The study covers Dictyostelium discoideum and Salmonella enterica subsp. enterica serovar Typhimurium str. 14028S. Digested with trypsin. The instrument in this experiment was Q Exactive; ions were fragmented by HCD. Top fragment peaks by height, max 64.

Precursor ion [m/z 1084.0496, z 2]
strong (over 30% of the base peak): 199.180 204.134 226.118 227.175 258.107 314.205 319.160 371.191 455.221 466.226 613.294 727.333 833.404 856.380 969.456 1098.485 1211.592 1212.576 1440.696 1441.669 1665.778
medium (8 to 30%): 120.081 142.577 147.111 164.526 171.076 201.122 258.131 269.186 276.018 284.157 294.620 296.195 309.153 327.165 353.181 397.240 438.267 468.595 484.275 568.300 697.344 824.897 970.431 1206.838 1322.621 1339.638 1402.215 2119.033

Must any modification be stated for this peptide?
Nope.

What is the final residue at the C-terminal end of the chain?
K (lysine).

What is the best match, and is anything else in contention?
ILSTSPQTQLEIENFFDGK
Est. probability: 0.99

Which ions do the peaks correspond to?
y1 at 147.11; y2 at 204.13; y3 at 319.16; y4 at 466.23; y5 at 613.29; y6 at 727.33; y7 at 856.38; y8 at 969.46; y9 at 1098.49; y10 at 1211.59; y11 at 1339.64; y12 at 1440.70; y14 at 1665.78; y14++ at 833.40; b2 at 227.18; b3 at 314.21; y11-NH3 at 1322.62; y14-NH3++ at 824.90; b3-H2O at 296.20; b4-H2O at 397.24; b5-H2O at 484.28; a2 at 199.18; int(LS) at 201.12; int(PQ) at 226.12; int(PQT-H2O) at 309.15; int(PQT) at 327.17; int(QLE-H2O) at 353.18; int(QLE) at 371.19; int(PQTQ) at 455.22; int(PQTQLE) at 697.34; imm. F at 120.08

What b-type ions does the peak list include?
b2 and b3.

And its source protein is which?
Luminal-binding protein 2 (bip2, Q8T869, Dictyostelium discoideum), residues 301 to 319.

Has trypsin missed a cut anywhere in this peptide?
No site was missed.